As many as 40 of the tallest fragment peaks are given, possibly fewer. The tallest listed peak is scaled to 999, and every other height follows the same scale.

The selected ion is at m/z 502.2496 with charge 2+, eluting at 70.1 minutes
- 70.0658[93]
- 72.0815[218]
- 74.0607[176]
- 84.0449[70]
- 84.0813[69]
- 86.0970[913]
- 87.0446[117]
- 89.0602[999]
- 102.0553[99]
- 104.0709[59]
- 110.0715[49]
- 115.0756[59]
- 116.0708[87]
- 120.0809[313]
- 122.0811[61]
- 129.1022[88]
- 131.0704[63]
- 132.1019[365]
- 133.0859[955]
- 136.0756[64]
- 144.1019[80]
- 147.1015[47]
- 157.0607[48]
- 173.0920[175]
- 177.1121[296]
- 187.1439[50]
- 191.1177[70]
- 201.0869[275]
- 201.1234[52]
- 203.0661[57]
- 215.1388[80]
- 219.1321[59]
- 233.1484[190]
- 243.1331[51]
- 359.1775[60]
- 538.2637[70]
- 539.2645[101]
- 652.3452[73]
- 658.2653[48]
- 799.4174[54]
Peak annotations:
72.0815  Imm-V
74.0607  Imm-T
84.0449  Imm-E-H2O
86.0970  Imm-L/I
102.0553  Imm-E
132.1019  y1
173.0920  a2
201.0869  b2
215.1388  y2-H2O
233.1484  y2
658.2653  b6
Best match: AEVDDQLTI (confidence 98%)
Chemical formula: C42H70N10O18 | Calculated mass: 1002.4870 Da | Precursor error: -2.3 ppm | Intensity explained: 38% | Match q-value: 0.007 | Observed mass: 1002.485 Da

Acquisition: The origin of the sample is Homo sapiens. The sample: strain: HMy2.C1R transfected with HLA-B*40:02; material: B lymphoblastoid cells; extract: HLA class I-bound peptides (W6/32 immunoaffinity, acid elution). The peptides under study were measured in the absence of a protease digestion step. Note that the data were acquired on Q Exactive with HCD fragmentation.